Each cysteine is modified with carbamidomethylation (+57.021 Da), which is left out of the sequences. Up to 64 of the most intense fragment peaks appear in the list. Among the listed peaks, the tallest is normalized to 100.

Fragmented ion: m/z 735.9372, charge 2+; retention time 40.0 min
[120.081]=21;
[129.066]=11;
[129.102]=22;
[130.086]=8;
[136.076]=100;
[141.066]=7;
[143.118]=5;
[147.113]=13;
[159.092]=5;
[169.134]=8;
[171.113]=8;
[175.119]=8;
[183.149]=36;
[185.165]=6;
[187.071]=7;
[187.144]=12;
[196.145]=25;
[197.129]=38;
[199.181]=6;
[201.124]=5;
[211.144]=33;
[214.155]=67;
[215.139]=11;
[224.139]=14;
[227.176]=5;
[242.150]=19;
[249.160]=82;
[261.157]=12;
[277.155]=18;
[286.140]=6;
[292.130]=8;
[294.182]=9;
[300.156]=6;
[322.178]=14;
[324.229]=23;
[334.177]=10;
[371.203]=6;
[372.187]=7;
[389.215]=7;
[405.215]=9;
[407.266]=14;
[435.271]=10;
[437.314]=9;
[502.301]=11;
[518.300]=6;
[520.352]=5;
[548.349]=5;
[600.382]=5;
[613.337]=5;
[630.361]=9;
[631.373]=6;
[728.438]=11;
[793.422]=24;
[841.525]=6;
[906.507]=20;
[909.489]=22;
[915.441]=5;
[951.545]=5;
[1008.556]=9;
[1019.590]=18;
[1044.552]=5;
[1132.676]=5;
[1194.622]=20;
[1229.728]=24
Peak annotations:
* 147.113 = y1 +K
* 261.157 = y2 +N
* 389.215 = y3 +Q
* 502.301 = y4 +I
* 630.361 = y5 +Q
* 793.422 = y6 +Y
* 906.507 = y7 +L
* 1019.590 = y8 +L
* 1132.676 = y9 +L
* 1229.728 = y10 +P
* 242.150 = b2 +QL
* 841.525 = b7
* 129.102 = y1-H2O
* 130.086 = y1-NH3
* 371.203 = y3-H2O
* 372.187 = y3-NH3
* 613.337 = y5-NH3
* 224.139 = b2-H2O
* 322.178 = b3-NH3
* 548.349 = b5-NH3
* 214.155 = a2
* 183.149 = internal-LP-CO
* 199.181 = internal-LL-CO
* 211.144 = internal-LP
* 227.176 = internal-LL
* 249.160 = internal-LY-CO
* 277.155 = internal-LY
* 292.130 = internal-YQ
* 324.229 = internal-LPL
* 405.215 = internal-LYQ
* 437.314 = internal-LPLL
* 518.300 = internal-LLYQ
* 728.438 = internal-PLLLYQ
* 136.076 = immonium Y
Possible peptides:
#1 QLPLLLYQIQNK, 0.99
Modifications: none
Theoretical neutral mass: 1469.8606 Da
Precursor mass error: -0.5 ppm
Matched intensity: 68%
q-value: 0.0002
Measured neutral mass: 1469.860 Da
Stretches of unproven order: Q1-L2

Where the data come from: The peptides come from proteins digested with trypsin. Acquisition: HCD on Q Exactive HF.